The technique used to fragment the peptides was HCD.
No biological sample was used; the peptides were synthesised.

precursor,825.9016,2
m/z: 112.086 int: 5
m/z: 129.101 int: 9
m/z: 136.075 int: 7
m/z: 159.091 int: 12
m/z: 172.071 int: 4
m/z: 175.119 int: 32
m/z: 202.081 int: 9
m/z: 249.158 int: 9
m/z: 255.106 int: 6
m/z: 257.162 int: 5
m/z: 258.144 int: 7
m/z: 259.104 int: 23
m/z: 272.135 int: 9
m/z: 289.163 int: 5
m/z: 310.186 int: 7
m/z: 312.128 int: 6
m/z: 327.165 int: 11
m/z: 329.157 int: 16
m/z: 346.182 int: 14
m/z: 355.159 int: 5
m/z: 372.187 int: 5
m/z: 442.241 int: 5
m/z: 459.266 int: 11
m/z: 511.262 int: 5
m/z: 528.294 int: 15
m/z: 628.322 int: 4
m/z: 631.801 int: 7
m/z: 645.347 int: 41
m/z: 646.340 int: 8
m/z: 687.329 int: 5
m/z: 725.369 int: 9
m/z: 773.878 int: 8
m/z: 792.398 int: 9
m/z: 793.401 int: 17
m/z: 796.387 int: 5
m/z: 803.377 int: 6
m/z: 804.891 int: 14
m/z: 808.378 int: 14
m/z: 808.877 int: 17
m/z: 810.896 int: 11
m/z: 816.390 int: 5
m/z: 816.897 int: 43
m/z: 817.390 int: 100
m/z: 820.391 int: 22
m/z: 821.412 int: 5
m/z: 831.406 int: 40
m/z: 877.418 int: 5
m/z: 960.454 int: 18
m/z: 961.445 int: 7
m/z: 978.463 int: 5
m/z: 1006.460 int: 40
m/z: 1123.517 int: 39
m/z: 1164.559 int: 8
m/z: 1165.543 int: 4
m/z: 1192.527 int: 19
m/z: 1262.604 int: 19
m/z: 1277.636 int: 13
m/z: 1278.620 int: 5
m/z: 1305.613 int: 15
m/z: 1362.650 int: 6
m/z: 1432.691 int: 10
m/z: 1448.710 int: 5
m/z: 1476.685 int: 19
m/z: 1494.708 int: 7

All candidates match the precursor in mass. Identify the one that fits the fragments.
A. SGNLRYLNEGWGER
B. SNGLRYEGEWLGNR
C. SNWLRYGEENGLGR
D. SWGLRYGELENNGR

Answer: B
Series b and y, matched ions: 7 for A, 20 for B, 7 for C and 5 for D.

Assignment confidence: very strong
Peak annotations: y1 175.119 | y2 289.163 | y3 346.182 | y4 459.266 | y5 645.347 | y7 831.406 | y8 960.454 | y9 1123.517 | y12(2+) 725.369 | b2 202.081 | b3 259.104 | b4 372.187 | b5 528.294 | b7 820.391 | b8 877.418 | b9 1006.460 | b10 1192.527 | b11 1305.613 | b12 1362.650 | b13 1476.685 | y2-17 272.135 | y3-17 329.157 | y4-17 442.241 | y5-17 628.322 | y10-17 1262.604 | y10-17(2+) 631.801 | y12-17 1432.691 | y13-17(2+) 773.878 | b4-17 355.159 | b5-17 511.262 | b7-17 803.377 | a7 792.398 | a9 978.463 | p-18(2+) 816.897 | p-17(2+) 817.390 | internal-NG 172.071 | imm(R-17) 112.086 | imm(Y) 136.075 | imm(W) 159.091